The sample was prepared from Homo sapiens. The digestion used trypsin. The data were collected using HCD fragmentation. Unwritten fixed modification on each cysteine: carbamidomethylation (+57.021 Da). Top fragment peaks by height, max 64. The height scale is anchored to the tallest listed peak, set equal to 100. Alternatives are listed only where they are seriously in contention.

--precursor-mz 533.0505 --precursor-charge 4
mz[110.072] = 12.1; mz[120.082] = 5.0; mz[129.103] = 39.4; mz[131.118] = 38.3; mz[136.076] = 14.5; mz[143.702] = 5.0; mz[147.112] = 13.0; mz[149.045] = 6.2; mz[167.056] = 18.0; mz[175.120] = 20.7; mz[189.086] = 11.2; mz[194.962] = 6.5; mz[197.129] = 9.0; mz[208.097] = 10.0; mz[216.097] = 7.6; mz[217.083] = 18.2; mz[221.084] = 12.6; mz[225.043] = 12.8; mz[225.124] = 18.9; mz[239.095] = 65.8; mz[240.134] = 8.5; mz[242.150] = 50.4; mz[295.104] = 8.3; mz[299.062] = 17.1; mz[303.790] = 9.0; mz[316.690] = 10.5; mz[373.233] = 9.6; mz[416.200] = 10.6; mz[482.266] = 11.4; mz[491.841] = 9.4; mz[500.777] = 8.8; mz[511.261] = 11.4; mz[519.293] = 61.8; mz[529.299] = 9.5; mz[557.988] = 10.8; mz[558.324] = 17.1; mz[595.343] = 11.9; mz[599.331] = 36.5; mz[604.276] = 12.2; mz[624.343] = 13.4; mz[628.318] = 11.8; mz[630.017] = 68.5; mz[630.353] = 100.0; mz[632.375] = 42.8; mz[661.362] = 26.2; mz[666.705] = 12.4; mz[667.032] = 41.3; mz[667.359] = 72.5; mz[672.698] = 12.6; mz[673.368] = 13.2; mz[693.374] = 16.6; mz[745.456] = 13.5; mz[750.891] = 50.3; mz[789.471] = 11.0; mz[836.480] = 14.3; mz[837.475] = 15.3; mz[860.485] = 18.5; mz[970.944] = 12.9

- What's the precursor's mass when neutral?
  The value is 2128.173 Da, the product of (m/z − 1.00728) and 4.

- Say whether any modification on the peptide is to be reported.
  Modifications to report: none.

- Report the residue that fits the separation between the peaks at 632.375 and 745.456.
  The two peaks differ by 113.081; this matches leucine or isoleucine (L/I), residue mass 113.084.

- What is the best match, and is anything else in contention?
  LQSEAFKKHSLDLLSKER
Posterior probability: 99%
Close rivals: nothing close

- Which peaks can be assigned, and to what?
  {"immonium H": 110.072, "immonium F": 120.082, "y1": 175.120, "b2-NH3": 225.124, "b2": 242.150, "y5++": 316.690, "y6++": 373.233, "b5-H2O": 511.261, "y4": 519.293, "y14+++": 557.988, "y14+++ M+1": 558.324, "y10++": 599.331, "y16+++": 630.017, "y16+++ M+1": 630.353, "y5": 632.375, "y17+++": 672.698, "y6": 745.456, "y14++": 836.480, "y7": 860.485}

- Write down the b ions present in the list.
  b2.

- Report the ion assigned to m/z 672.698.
  The peak at m/z 672.698 comes from y17+++, that is, the last 17 residues (QSEAFKKHSLDLLSKER), charge 3+.

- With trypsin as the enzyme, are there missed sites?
  Missed after K7, K8 and K16; count 3.

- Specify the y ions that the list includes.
  y1, y4, y5, y6, y7, y10, y14, y16 and y17.